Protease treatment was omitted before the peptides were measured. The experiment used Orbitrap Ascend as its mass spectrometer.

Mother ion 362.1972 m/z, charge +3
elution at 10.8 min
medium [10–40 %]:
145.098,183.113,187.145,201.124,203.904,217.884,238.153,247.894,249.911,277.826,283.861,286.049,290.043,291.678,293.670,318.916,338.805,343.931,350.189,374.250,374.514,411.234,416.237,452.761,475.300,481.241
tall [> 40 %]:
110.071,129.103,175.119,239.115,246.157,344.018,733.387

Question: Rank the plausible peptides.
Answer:
* HTLEETKAR (prob. 99%)

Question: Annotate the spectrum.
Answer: immonium H 110.071, y6+ 733.387, y1+ 175.119, y2+ 246.157, b2+ 239.115, y4++ 238.153, y4+ 475.300, y3+ 374.250, b4+ 481.241, y5-H2O++ 293.670